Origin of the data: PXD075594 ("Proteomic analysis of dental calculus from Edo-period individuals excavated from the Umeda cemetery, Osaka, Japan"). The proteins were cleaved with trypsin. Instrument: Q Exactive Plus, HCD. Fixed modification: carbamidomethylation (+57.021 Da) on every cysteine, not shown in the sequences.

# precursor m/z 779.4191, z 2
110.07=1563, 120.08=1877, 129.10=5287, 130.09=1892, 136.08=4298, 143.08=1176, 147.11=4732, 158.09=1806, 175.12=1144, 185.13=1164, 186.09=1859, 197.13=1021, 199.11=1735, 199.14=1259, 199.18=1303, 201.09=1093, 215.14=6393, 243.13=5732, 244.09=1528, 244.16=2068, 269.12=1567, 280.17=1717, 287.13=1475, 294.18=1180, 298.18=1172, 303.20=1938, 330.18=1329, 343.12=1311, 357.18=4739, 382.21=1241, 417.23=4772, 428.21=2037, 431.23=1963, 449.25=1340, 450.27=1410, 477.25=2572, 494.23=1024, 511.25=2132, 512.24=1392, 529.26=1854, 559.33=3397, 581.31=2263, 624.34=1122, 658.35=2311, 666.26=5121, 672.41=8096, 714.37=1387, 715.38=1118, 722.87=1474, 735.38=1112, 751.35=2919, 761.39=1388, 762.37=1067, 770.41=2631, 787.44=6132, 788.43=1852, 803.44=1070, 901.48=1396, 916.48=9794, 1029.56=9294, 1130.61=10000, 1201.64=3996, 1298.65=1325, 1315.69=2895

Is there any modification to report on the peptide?
No modification to report.

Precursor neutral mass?
Neutral mass = 2 × (m/z − 1.00728) = 1556.824 Da.

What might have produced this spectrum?
1. LENATLEDLGQARK: 90%

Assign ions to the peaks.
147.11 [y1+], 559.33 [y5+], 672.41 [y6+], 787.44 [y7+], 916.48 [y8+], 1029.56 [y9+], 1130.61 [y10+], 1201.64 [y11+], 1315.69 [y12+], 658.35 [y12++], 722.87 [y13++], 243.13 [b2+], 357.18 [b3+], 428.21 [b4+], 529.26 [b5+], 129.10 [y1-H2O+], 130.09 [y1-NH3+], 511.25 [b5-H2O+], 624.34 [b6-H2O+], 215.14 [a2+], 770.41 [parent-H2O++], 158.09 [int NA-CO], 186.09 [int NA], 244.09 [int EN], 269.12 [int NAT-H2O], 287.13 [int NAT]

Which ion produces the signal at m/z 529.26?
The signal at m/z 529.26 is annotated b5+: the first 5 residues (LENAT), charge 1+.

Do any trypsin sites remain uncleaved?
Missed cleavage count: 1; located after R13.

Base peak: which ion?
Peak at m/z 1130.61, assigned y10+: the last 10 residues (TLEDLGQARK), charge 1+.